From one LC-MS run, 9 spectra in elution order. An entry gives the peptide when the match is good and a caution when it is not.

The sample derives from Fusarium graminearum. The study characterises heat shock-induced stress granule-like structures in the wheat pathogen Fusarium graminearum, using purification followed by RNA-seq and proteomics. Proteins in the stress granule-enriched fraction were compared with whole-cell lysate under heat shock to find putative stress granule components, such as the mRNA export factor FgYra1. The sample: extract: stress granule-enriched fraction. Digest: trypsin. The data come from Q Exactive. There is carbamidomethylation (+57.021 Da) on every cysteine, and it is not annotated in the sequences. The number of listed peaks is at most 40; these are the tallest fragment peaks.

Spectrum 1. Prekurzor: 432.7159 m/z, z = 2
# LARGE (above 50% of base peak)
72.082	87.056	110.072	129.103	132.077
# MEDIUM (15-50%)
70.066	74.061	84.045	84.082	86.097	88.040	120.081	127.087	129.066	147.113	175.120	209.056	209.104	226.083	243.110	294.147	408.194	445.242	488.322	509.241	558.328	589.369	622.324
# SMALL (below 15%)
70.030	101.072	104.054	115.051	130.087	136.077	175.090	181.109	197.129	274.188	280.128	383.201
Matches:
  NQITNM(+15.99)K: firm
Precursor mass error: +0.2 ppm
Explained intensity: 52%
Bonds covered: 5 of 6
Residues the ladder does not order: N1-Q2
Ions assigned: immonium T at 74.061, immonium Q-NH3 at 84.045, immonium K-NH3 at 84.082, immonium L/I at 86.097, a1 at 87.056, immonium Q at 101.072, immonium M at 104.054, y1-H2O at 129.103, y1-NH3 at 130.087, y1 at 147.113, b2-NH3 at 226.083, b2 at 243.110, y2 at 294.147, y3 at 408.194, y4-CH4SO at 445.242, y4 at 509.241, y5-CH4SO at 558.328, y5 at 622.324

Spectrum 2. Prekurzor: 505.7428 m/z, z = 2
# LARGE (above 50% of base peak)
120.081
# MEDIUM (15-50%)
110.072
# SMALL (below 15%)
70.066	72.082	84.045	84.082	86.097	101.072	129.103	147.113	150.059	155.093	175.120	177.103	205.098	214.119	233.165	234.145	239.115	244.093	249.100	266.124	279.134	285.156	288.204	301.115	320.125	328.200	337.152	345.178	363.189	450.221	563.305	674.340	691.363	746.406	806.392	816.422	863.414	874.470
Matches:
  FGDQLSESK: firm
Precursor mass error: -0.6 ppm
Explained intensity: 68%
Bonds covered: 8 of 8
Residues the ladder does not order: none
Ions assigned: immonium E-H2O at 84.045, immonium K-NH3 at 84.082, immonium L/I at 86.097, immonium Q at 101.072, immonium F at 120.081, y1-H2O at 129.103, y1 at 147.113, a2 at 177.103, b2 at 205.098, y2 at 234.145, int. DQ at 244.093, int. GDQ at 301.115, b3 at 320.125, y3-H2O at 345.178, y3 at 363.189, y4 at 450.221, y5 at 563.305, y6-NH3 at 674.340, y6 at 691.363, y7 at 806.392, y8 at 863.414

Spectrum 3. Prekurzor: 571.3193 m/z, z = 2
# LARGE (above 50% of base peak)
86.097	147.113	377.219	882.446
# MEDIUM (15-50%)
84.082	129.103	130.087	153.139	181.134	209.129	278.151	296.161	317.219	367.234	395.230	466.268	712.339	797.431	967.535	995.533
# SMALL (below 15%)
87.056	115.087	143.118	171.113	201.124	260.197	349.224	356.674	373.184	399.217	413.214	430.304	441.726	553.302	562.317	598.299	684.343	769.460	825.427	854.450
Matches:
  (+42.01)-SSRPQNIGIK: firm
Precursor mass error: -0.9 ppm
Explained intensity: 64%
Bonds covered: 6 of 9
Residues the ladder does not order: S1-R3, P4-Q5
Ions assigned: immonium K-NH3 at 84.082, immonium L/I at 86.097, immonium N at 87.056, y1-H2O at 129.103, y1-NH3 at 130.087, int. IG-CO at 143.118, y1 at 147.113, int. IG at 171.113, y2 at 260.197, y3 at 317.219, b6²⁺ at 356.674, b3 at 373.184, b7²⁺ at 413.214, y4 at 430.304, b8²⁺ at 441.726, precursor-H2O²⁺ at 562.317, b5 at 598.299, a6 at 684.343, b6 at 712.339, y7 at 769.460, a7 at 797.431, b7 at 825.427, a8 at 854.450, b8 at 882.446, a9 at 967.535, b9 at 995.533

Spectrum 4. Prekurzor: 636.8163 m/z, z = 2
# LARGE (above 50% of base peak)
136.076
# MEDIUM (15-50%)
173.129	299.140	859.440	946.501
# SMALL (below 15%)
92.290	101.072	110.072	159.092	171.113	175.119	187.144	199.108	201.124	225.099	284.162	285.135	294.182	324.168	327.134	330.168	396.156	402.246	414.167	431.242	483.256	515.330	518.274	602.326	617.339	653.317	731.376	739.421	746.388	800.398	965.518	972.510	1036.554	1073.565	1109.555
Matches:
  YYSLEVSHFK: firm
Precursor mass error: -0.5 ppm
Explained intensity: 72%
Bonds covered: 8 of 9
Residues the ladder does not order: F9-K10
Ions assigned: immonium H at 110.072, immonium Y at 136.076, int. SL-CO at 173.129, int. SL at 201.124, int. SH at 225.099, int. HF at 285.135, y2 at 294.182, a2 at 299.140, int. VSH at 324.168, b2 at 327.134, int. SLE at 330.168, b3-H2O at 396.156, b3 at 414.167, y3 at 431.242, y4 at 518.274, y5 at 617.339, y6 at 746.388, y8 at 946.501, y9 at 1109.555
Further peaks fit a co-eluting peptide: TPTQAAWDAPESHIGVAR (3+, m/z 636.32): y1 at 175.119, b2 at 199.108, y4 at 402.246, y5 at 515.330, y7 at 739.421, y9 at 965.518, y10 at 1036.554

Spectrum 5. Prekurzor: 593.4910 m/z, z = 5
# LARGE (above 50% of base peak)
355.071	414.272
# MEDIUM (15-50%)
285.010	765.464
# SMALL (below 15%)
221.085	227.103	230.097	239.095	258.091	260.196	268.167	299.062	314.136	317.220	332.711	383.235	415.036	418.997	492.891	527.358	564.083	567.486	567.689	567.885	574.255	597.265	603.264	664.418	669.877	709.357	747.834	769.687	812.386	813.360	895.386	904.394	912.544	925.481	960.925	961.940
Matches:
  MPCGGVGHGGLYHSQSPESLFTHIPGLK: good
Precursor mass error: -1.1 ppm
Explained intensity: 40%
Bonds covered: 8 of 27
Residues the ladder does not order: M1-S16, P17-L20, L27-K28
Ions assigned: y2 at 260.196, int. IPG at 268.167, int. SPE at 314.136, y3 at 317.220, y6²⁺ at 332.711, y7²⁺ at 383.235, y4 at 414.272, y5 at 527.358, y6 at 664.418, y12²⁺ at 669.877, y7 at 765.464, b16²⁺ at 813.360, y8 at 912.544, b19-H2O²⁺ at 960.925

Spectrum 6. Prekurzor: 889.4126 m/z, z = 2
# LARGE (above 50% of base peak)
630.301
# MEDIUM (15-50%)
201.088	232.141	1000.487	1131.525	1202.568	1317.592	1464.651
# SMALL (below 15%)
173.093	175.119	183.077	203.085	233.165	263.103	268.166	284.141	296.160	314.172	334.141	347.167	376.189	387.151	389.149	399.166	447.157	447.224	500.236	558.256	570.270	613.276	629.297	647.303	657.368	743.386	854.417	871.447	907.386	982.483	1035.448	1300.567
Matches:
  EALFDAMEQIPWDGR: firm
Precursor mass error: -2.0 ppm
Explained intensity: 96%
Bonds covered: 12 of 14
Residues the ladder does not order: E1-A2, P11-W12
Ions assigned: a2 at 173.093, y1 at 175.119, b2-H2O at 183.077, b2 at 201.088, int. AM at 203.085, y2 at 232.141, int. FD at 263.103, int. PW at 284.141, b3-H2O at 296.160, b3 at 314.172, int. FDA at 334.141, y3 at 347.167, int. LFD at 376.189, int. MEQ at 389.149, int. PWD at 399.166, int. DAME at 447.157, int. ALFD at 447.224, b5-H2O at 558.256, y5-NH3 at 613.276, b6-H2O at 629.297, y5 at 630.301, b6 at 647.303, y6 at 743.386, y7-NH3 at 854.417, y7 at 871.447, b8 at 907.386, y8-H2O at 982.483, y8 at 1000.487, b9 at 1035.448, y9 at 1131.525, y10 at 1202.568, y11-NH3 at 1300.567, y11 at 1317.592, y12 at 1464.651

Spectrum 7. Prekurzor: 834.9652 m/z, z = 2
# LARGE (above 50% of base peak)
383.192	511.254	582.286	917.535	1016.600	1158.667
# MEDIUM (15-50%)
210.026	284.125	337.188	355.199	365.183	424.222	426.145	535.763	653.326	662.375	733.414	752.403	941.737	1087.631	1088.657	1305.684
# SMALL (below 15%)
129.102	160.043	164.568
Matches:
  (-17.03)-QATVQAAVALATTLAEK: firm
Precursor mass error: +3.9 ppm
Explained intensity: 80%
Bonds covered: 8 of 16
Residues the ladder does not order: Q1-T3, A9-L10, T12-K17
Ions assigned: y1-H2O at 129.102, b3 at 284.125, a4 at 355.199, b4-H2O at 365.183, b4 at 383.192, b5 at 511.254, b6 at 582.286, b7 at 653.326, y6 at 662.375, y7 at 733.414, b8 at 752.403, y9 at 917.535, y10 at 1016.600, y11 at 1087.631, y12 at 1158.667, b14-NH3 at 1305.684

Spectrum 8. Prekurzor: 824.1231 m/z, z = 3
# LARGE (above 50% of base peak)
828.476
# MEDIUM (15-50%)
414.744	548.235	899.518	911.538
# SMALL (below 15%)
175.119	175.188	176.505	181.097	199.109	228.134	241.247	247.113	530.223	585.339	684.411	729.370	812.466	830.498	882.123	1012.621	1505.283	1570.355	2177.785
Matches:
  VPQFLVQVPTFSDLAPAMVGVVR: good
Precursor mass error: +0.8 ppm
Explained intensity: 72%
Bonds covered: 7 of 22
Residues the ladder does not order: V1-L5, P9-L14, P16-V22
Ions assigned: y1 at 175.119, int. PT-H2O at 181.097, int. PT at 199.109, int. VQ at 228.134, y8²⁺ at 414.744, int. PTFSD at 548.235, b5 at 585.339, b6 at 684.411, b7 at 812.466, y8 at 828.476, y9 at 899.518, b8 at 911.538

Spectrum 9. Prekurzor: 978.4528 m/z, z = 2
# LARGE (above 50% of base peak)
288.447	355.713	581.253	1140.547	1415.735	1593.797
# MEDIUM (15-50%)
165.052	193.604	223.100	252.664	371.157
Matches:
  AGM(+15.99)SPEGAVMDFLSVWSR: tentative
Ions assigned: int. SPEG at 371.157, y9 at 1140.547, y14 at 1593.797